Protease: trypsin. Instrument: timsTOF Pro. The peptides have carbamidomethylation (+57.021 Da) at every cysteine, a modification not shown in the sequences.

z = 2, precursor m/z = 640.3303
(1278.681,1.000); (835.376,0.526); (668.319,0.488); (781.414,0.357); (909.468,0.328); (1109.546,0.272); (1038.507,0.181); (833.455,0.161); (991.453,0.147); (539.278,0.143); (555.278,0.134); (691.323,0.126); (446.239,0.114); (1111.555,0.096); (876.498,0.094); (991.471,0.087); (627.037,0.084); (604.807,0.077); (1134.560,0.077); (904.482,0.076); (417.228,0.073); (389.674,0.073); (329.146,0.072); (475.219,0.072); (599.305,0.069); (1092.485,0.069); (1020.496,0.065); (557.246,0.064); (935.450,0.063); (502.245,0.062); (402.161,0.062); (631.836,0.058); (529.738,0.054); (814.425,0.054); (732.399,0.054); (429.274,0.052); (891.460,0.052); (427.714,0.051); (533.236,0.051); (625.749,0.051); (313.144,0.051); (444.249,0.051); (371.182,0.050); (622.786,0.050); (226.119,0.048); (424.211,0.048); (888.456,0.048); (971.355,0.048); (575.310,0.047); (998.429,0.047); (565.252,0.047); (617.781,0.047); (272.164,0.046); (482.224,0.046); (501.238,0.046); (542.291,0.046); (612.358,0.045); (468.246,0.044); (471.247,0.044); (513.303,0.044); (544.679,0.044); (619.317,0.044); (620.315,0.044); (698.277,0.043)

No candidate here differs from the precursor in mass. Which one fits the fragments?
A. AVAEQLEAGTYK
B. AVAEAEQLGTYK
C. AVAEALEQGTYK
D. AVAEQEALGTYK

A

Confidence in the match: firm, 99%
Matched peaks:
- 329.146: int(AEQ)
- 446.239: y8-H2O++
- 468.246: y4
- 482.224: b5-NH3
- 539.278: y5
- 555.278: y10++
- 604.807: y11++
- 668.319: y6
- 781.414: y7
- 891.460: y8-H2O
- 909.468: y8
- 1020.496: y9-H2O
- 1038.507: y9
- 1109.546: y10